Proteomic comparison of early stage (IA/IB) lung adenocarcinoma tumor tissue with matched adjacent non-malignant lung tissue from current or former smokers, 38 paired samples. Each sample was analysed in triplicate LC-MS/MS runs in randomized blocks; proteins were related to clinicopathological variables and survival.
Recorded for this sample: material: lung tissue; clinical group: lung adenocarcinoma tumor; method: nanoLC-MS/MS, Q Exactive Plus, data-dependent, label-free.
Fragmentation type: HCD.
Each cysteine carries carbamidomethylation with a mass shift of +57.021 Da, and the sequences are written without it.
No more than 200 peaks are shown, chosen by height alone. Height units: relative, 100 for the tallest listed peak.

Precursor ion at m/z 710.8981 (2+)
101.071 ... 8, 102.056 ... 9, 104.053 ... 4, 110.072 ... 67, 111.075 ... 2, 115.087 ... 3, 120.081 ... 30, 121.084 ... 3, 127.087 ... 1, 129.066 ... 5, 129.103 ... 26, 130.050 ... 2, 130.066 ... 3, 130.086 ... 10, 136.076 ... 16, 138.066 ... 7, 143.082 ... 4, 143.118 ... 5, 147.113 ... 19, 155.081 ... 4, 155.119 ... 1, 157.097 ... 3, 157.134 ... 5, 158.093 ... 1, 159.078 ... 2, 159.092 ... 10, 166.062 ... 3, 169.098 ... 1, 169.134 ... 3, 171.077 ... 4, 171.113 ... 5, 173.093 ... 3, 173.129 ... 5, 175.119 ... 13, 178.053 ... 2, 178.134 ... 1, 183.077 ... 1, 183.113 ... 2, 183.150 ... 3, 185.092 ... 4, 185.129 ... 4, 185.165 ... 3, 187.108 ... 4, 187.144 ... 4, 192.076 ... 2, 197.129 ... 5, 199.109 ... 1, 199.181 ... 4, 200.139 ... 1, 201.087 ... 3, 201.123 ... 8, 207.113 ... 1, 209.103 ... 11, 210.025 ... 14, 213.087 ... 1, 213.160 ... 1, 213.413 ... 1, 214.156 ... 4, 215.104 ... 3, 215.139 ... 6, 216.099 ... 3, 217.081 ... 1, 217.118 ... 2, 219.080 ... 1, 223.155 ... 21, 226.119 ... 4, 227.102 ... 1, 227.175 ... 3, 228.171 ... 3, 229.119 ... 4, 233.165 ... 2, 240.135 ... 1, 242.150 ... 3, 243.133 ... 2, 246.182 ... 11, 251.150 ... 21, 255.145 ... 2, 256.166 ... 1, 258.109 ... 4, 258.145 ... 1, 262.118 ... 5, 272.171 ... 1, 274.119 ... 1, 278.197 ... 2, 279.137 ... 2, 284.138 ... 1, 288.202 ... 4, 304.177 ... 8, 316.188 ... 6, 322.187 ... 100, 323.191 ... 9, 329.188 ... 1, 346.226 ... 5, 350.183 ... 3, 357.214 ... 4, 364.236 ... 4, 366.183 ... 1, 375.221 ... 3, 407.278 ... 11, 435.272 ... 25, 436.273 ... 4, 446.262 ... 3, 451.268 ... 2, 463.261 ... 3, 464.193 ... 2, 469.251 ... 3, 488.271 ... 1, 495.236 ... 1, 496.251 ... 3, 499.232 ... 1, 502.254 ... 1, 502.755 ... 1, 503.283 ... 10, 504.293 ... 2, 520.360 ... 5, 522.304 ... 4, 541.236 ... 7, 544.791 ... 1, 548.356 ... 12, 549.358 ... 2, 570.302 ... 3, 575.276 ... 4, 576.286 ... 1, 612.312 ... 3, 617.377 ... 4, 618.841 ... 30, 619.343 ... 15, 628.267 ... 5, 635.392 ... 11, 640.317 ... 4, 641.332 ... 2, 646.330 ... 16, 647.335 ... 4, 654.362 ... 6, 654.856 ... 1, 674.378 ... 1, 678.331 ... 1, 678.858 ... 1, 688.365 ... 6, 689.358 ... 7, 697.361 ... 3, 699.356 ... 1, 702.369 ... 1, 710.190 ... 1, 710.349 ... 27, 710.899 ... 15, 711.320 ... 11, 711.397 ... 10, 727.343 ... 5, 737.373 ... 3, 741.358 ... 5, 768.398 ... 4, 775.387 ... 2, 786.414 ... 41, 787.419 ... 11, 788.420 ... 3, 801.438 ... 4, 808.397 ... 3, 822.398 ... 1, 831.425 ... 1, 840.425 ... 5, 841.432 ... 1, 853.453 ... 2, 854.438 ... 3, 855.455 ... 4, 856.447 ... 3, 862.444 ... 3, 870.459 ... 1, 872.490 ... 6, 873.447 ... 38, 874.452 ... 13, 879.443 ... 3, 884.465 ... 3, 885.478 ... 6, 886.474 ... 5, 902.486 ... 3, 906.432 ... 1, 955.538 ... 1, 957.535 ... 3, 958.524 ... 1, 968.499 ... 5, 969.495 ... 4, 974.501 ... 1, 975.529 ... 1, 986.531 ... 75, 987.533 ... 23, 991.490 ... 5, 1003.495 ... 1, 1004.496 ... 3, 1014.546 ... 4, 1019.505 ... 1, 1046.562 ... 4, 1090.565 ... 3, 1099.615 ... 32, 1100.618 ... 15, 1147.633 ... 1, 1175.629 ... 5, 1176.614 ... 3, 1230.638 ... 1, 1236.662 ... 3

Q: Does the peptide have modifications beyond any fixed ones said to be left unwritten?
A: No modification to report.

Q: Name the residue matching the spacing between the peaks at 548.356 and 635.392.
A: Gap 87.036: serine (S), residue mass 87.032.

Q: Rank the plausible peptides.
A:
#1 LAHILSPWGAEVK, 99%

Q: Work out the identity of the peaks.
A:
147.11 y1 +K
246.18 y2 +V
375.22 y3 +E
446.26 y4 +A
503.28 y5 +G
689.36 y6 +W
786.41 y7 +P
873.45 y8 +S
986.53 y9 +L
1099.62 y10 +I
618.84 y11 2+ +H
654.36 y12 2+ +A
185.13 b2 +LA
322.19 b3 +H
435.27 b4 +I
548.36 b5 +L
635.39 b6 +S
488.27 b9 2+ +PWG
1175.63 b11 +AE
129.10 y1-H2O
130.09 y1-NH3
228.17 y2-H2O
357.21 y3-H2O
768.40 y7-H2O
304.18 b3-H2O
617.38 b6-H2O
957.54 b9-H2O
157.13 a2
407.28 a4
520.36 a5
1147.63 a11
710.90 p 2+
101.07 int GA-CO
129.07 int GA
157.10 int SP-CO
173.09 int AE-CO
173.13 int LS-CO
183.08 int AE-H2O
183.11 int LS-H2O
185.09 int SP
199.18 int IL-CO
201.09 int AE
201.12 int LS
209.10 int AH
223.16 int HI-CO
227.18 int IL
229.12 int EV
251.15 int HI
258.11 int GAE
284.14 int PW
364.24 int HIL
451.27 int HILS
102.06 imm. E
110.07 imm. H
159.09 imm. W
111.08 imm. H isotope
323.19 b3 isotope
436.27 b4 isotope
549.36 b5 isotope
619.34 y11 2+ isotope
711.40 p 2+ isotope
787.42 y7 isotope
788.42 y7 2nd isotope
874.45 y8 isotope
987.53 y9 isotope
1100.62 y10 isotope

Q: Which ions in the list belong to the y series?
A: y1, y2, y3, y4, y5, y6, y7, y8, y9, y10, y11 and y12.

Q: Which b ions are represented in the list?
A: b2, b3, b4, b5, b6, b9 and b11.